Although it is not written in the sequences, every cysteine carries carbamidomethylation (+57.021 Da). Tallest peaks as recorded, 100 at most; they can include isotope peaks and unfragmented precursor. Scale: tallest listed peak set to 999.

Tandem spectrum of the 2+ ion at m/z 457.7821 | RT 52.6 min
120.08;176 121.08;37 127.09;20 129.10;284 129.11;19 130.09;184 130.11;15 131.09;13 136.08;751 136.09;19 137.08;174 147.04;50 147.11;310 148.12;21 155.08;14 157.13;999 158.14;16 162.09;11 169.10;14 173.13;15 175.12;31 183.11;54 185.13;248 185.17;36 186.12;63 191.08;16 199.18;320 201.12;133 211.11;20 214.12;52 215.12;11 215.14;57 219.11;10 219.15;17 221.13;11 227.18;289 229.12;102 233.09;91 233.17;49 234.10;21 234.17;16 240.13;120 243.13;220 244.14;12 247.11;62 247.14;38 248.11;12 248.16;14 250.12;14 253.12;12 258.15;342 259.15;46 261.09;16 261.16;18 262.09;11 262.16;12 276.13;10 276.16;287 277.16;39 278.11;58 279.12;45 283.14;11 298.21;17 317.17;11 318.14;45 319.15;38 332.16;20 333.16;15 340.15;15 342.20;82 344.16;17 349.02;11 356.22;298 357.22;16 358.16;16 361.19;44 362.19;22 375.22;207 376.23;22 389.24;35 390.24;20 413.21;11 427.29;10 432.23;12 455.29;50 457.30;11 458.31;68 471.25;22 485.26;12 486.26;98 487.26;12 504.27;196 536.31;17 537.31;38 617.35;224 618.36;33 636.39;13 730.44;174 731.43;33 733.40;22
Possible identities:
* AIIIEVEK, probability 0.99
Molecular formula: C42H75N9O13
Calculated mass: 913.5484 Da
Error: +1.3 ppm
Explained intensity: 66%
Backbone bonds with an ion: 6 of 7
Observed mass: 913.550 Da
Residues whose order the peaks leave open: A1-I2
Assigned peaks: y1 (147.11) | y2 (276.16) | y3 (375.22) | y4 (504.27) | y5 (617.35) | y6 (730.44) | b2 (185.13) | b3 (298.21) | y1-H2O (129.10) | y1-NH3 (130.09) | y2-H2O (258.15) | y4-H2O (486.26) | a2 (157.13) | internal II-CO (199.18) | internal EV-CO (201.12) | internal EV-H2O (211.11) | internal IE-CO (215.14) | internal II (227.18) | internal EV (229.12) | internal IE (243.13) | internal EVE-H2O (340.15) | internal IEV (342.20) | internal IIE (356.22) | internal EVE (358.16) | internal IIEV (455.29) | internal IEVE (471.25) | y1-H2O M+1 (130.11) | y1-NH3 M+1 (131.09) | y1 M+1 (148.12) | a2 M+1 (158.14) | internal IE M+1 (244.14) | y2-H2O M+1 (259.15) | y2 M+1 (277.16) | internal IIE M+1 (357.22) | y3 M+1 (376.23) | y4-H2O M+1 (487.26) | y5 M+1 (618.36)

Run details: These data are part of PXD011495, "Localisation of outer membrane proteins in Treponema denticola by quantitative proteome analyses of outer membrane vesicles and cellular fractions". The sample was sourced from Treponema denticola ATCC 35405. Sample conditions: strain: ATCC 35405. Enzymatic digestion was performed using trypsin. Acquisition: HCD on Q Exactive.